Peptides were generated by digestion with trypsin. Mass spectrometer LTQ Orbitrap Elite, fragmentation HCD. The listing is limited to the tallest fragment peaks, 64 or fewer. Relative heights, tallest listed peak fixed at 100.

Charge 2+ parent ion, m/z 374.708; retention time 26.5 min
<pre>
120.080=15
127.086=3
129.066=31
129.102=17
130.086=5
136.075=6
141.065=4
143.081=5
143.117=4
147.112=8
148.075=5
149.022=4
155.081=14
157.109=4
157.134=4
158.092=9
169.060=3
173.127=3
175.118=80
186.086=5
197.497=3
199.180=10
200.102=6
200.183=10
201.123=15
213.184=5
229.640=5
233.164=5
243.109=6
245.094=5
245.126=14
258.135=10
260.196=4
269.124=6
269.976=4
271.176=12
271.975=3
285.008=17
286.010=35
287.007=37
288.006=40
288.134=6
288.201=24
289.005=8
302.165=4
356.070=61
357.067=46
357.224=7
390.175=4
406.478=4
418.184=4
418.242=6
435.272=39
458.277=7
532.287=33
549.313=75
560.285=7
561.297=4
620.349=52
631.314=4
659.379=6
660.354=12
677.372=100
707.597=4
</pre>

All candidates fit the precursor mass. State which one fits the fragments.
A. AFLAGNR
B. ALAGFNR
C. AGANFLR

Option: C; peptide: AGANFLR.

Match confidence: 0.99
Labelled peaks:
| m/z | ion |
|---|---|
| 120.080 | immonium F |
| 129.066 | b2 |
| 157.109 | y1-H2O |
| 158.092 | y1-NH3 |
| 175.118 | y1 |
| 186.086 | AN internal |
| 200.102 | b3 |
| 243.109 | GAN internal |
| 271.176 | y2-NH3 |
| 288.201 | y2 |
| 302.165 | y5-NH3++ |
| 390.175 | GANF internal |
| 418.242 | y3-NH3 |
| 435.272 | y3 |
| 532.287 | y4-NH3 |
| 549.313 | y4 |
| 620.349 | y5 |
| 677.372 | y6 |